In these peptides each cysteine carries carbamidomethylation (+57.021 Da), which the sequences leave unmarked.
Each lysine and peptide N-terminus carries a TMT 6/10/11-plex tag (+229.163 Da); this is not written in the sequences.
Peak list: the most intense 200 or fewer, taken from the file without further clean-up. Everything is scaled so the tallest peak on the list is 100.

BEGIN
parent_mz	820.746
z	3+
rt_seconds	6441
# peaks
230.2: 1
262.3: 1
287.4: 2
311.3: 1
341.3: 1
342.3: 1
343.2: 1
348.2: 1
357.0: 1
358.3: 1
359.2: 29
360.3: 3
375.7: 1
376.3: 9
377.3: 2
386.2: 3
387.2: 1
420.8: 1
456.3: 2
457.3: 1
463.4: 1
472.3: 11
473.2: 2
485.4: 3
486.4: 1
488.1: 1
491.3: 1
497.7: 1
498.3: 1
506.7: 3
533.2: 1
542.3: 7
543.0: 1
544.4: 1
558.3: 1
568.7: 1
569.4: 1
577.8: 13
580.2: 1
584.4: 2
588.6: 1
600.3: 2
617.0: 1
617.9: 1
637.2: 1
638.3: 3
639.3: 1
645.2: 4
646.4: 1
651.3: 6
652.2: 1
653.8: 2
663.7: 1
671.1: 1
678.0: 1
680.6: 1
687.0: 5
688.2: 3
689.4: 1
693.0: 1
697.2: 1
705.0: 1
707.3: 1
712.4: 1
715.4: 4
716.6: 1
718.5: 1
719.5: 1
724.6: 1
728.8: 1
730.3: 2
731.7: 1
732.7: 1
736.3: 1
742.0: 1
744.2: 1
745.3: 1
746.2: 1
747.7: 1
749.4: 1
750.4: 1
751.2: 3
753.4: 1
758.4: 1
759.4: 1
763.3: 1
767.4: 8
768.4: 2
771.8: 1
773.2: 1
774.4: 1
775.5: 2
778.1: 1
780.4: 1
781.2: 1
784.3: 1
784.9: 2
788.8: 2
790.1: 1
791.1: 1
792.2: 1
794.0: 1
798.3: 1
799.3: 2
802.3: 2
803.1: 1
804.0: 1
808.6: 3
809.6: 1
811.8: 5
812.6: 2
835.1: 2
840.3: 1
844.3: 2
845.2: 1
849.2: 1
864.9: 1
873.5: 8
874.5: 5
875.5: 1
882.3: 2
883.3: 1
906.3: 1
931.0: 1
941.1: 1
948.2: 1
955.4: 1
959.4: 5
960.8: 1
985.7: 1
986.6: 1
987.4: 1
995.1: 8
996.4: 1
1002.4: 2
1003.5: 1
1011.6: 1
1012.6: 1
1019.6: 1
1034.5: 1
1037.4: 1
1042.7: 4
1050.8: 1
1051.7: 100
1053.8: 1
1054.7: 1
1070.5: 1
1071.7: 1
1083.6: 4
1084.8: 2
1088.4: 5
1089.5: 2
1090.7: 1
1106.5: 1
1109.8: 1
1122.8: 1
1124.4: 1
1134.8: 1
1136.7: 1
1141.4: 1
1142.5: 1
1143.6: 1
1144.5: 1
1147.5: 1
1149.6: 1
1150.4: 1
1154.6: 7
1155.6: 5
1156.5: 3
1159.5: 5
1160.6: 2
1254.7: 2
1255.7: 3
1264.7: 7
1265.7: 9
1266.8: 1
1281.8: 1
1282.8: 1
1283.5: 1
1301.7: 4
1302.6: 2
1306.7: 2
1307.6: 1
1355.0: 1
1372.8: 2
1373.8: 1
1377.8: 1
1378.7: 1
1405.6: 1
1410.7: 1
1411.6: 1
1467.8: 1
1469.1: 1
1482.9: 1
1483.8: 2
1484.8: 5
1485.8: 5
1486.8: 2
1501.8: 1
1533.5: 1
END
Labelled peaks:
y3	359.2
y3 M+1	360.3
y4	472.3
y4 M+1	473.2
b9++	577.8
b3	584.4
y5	600.3
b10++	651.3
b11++	687.0
y6	715.4
y6 M+1	716.6
b14++	873.5
y8	959.4
b16++	995.1
b17++	1051.7
b8	1083.6
y9	1088.4
y9 M+1	1089.5
b9	1154.6
b9 M+1	1155.6
y10	1159.5
y10 M+1	1160.6
b10	1301.7
b10 M+1	1302.6
y11	1306.7
y11 M+1	1307.6
b11	1372.8
b11 M+1	1373.8
b12-NH3	1484.8
b12-NH3 M+1	1485.8
Best match: ILQQQDGAAFAEDEDQLPSR
How sure: 99%
Not ruled out: none
Elemental formula: C102[13C]4H167N28[15N]O38 | Calculated mass: 2459.2131 Da | Explained intensity: 53% | Backbone bonds with an ion: 10 of 19 | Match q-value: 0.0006 | Taxon: Paratrimastix pyriformis | Measured neutral mass: 2459.216 Da

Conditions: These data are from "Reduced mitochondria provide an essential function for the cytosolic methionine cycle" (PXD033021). organism=Paratrimastix pyriformis. Conditions of this sample: material: cells; tmt channels: differential centrifugation subcellular fractions (LOPIT). Protease for the digest: trypsin. Spectra were recorded on Orbitrap Fusion using CID fragmentation. Fragment m/z values are accurate only to about 0.5.